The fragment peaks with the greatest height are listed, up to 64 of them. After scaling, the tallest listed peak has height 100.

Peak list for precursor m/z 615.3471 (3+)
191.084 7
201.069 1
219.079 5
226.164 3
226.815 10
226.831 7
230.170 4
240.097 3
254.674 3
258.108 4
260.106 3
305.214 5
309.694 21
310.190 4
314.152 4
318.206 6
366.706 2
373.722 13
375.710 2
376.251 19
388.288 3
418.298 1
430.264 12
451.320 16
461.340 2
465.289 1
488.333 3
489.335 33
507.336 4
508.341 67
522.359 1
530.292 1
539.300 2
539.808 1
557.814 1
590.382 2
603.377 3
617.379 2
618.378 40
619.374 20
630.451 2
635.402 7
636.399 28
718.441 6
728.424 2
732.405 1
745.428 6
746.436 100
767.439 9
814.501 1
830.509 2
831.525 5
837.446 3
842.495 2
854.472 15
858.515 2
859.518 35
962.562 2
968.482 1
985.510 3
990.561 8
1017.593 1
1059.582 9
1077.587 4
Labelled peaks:
y1+: 451.320
y1++: 226.164
y2+: 508.341
y2++: 254.674
y3+: 636.399
y4+: 767.439
y5+: 854.472
y6+: 985.510
b1+: 376.251
b2+: 489.335
b3+: 618.378
b4+: 746.436
b5+: 859.518
b6+: 990.561
b7+: 1077.587
y3-NH3+: 619.374
y3-NH3++: 310.190
y4-NH3++: 375.710
y5-NH3+: 837.446
y6-NH3+: 968.482
b4-H2O+: 728.424
b5-NH3+: 842.495
b7-H2O+: 1059.582
a2+: 461.340
a3+: 590.382
a4+: 718.441
a5+: 831.525
a6+: 962.562
int. MS-CO: 191.084
int. MS-H2O: 201.069
int. MS: 219.079
int. EQ-H2O: 240.097
int. EQ: 258.108
int. MQ: 260.106
cleaved tag: 305.214
Call: (+304.21)-AIEQLMSMQGK(+304.21) (prob. 99%)
Calculated monoisotopic mass: 1843.0193 Da | Precursor error: +0.1 ppm | Intensity explained: 80% | Cleavages seen: 10 of 10 | Species: Bdellovibrio bacteriovorus | Precursor neutral mass: 1843.019 Da | Residues whose order the peaks leave open: none

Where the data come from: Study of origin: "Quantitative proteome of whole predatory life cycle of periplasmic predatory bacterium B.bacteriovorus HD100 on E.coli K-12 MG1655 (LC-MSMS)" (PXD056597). The specimen is from Bdellovibrio bacteriovorus HD100. Experimental condition: strain: HD100 and K-12 MG1655; material: cell pellet; genotype: wild type; medium: Ca/HEPES buffer. Proteins were subjected to digestion with trypsin. Acquisition instrument: Orbitrap Fusion Lumos.